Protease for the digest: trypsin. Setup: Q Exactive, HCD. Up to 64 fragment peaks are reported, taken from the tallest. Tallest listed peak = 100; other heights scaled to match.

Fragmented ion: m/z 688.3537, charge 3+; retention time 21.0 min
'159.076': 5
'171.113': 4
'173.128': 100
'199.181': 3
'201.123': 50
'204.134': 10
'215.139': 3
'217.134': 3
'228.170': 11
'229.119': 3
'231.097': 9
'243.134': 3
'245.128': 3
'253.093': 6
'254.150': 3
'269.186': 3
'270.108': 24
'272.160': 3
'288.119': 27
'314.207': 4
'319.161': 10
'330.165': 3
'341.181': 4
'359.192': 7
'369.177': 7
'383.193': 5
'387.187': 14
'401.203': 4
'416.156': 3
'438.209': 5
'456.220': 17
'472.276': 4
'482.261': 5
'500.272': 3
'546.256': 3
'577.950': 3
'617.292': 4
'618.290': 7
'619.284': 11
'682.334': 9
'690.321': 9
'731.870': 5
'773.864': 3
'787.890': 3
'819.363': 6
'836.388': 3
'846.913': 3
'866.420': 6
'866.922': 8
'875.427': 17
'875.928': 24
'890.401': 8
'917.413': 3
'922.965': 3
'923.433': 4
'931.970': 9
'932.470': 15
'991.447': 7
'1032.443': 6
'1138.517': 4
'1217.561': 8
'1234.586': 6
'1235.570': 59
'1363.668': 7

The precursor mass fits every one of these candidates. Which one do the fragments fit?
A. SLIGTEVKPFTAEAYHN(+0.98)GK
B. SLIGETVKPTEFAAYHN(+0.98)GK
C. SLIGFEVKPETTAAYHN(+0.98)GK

Candidate A.

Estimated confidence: confident
Ions assigned:
159.08  int. GT
171.11  int. IG
173.13  a2
201.12  b2
204.13  y2
217.13  int. PF-CO
228.17  int. VK
229.12  int. EV
231.10  int. TE
245.13  int. PF
253.09  int. HN(+0.98)
254.15  int. IGT-H2O
270.11  int. GTE-H2O
272.16  int. IGT
288.12  int. GTE
314.21  b3
319.16  y3
330.17  int. TEV
387.19  int. GTEV
401.20  int. IGTE
416.16  int. YHN(+0.98)
438.21  y4-H2O
456.22  y4
472.28  b5
546.26  int. PFTAE
617.29  int. PFTAEA
618.29  y11++
619.28  y5
682.33  y12++
690.32  y6
731.87  y13++
819.36  y7
846.91  y15++
866.42  y16-H2O++
866.92  y16-H2O++ iso1
875.43  y16++
875.93  y16++ iso1
890.40  y8
922.97  y17-H2O++
931.97  y17++
932.47  y17++ iso1
991.45  y9
1138.52  y10
1217.56  y11-H2O
1235.57  y11
1363.67  y12